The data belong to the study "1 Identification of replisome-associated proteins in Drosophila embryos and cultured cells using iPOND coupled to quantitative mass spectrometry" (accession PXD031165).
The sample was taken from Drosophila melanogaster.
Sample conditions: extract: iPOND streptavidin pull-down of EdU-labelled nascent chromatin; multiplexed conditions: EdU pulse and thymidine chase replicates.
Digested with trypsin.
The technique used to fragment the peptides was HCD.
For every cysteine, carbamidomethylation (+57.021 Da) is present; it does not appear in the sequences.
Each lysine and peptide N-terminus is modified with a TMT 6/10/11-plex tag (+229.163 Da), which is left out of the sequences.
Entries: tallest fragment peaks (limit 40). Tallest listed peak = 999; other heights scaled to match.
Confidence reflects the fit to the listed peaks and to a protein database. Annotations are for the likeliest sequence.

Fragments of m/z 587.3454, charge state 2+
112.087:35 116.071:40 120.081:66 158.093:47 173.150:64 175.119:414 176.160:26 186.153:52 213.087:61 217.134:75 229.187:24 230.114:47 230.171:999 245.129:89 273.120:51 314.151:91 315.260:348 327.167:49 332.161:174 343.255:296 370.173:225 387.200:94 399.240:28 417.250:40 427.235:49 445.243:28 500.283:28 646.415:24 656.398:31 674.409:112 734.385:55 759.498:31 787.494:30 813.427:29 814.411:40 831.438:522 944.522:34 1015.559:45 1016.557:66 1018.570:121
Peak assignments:
y1 +R 175.12
y3 +PD 387.20
y4 +L 500.28
y6 +FS 734.39
y7 +P 831.44
b1 +I 343.26
b4 +PFS 674.41
b5 +L 787.49
y1-NH3 158.09
y2-NH3 273.12
y3-NH3 370.17
y7-H2O 813.43
y7-NH3 814.41
b4-H2O 656.40
a1 315.26
a4 646.42
a5 759.50
internal-PD 213.09
internal-PF-CO 217.13
internal-PF 245.13
internal-PFS-H2O 314.15
internal-PFS 332.16
internal-PFSL 445.24
R-NH3 immonium 112.09
F immonium 120.08
tag ion 230.17
Candidate sequences:
* IPFSLPDR (confident, 99%)
Theoretical neutral mass: 1172.6756 Da | Bonds covered: 5 of 7 | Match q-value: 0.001 | Protein: Laminin subunit beta-1 (LanB1, P11046) | Neutral mass: 1172.676 Da | Order taken from the database: F3-S4, P6-D7